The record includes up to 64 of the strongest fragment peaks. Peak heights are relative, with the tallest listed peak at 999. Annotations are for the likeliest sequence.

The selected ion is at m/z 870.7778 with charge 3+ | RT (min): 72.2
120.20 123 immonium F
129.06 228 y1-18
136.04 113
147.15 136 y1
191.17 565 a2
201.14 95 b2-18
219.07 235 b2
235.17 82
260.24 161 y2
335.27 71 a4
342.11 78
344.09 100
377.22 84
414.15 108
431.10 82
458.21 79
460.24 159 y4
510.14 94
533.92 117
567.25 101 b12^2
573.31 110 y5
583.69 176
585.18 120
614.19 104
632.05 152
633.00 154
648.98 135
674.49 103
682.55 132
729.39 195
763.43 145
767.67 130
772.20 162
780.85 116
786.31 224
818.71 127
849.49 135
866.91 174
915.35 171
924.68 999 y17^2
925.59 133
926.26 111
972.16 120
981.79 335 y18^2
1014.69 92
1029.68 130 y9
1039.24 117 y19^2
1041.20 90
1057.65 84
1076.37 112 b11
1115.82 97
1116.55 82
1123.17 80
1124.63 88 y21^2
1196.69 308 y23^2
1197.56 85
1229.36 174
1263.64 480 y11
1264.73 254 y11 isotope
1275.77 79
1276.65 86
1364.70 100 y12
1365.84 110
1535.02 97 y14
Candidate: AFSGGNDNPTN(deam)GLTPHQSQILSLIK - 90%
Modified residues: deamidation on N11 | Formula: C113H180N32O39 | Theoretical neutral mass: 2609.3085 Da | Share of listed intensity explained: 50% | Protein match: Replication protein A 32 kDa subunit-A (rpa2-a, Q6IP18) | Organism: Xenopus laevis | Neutral mass: 2609.312 Da | Stretches of unproven order: A1-F2, S3-G4, G5-N6, P9-N11, P15-H16, Q17-I20, S22-L23

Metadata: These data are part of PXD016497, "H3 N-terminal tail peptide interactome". Organism: Xenopus laevis. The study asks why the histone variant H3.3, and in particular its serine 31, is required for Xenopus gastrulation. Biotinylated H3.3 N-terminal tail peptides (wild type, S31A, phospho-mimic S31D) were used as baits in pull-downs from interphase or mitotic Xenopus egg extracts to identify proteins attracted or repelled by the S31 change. Recorded for this sample: material: egg extract; extract: biotinylated H3.3 N-terminal tail peptide pull-down, streptavidin beads. The enzyme used for digestion was trypsin. Instrument used: Orbitrap Fusion. Fragmentation used: HCD. MS2 resolution: low (0.5 m/z tolerance).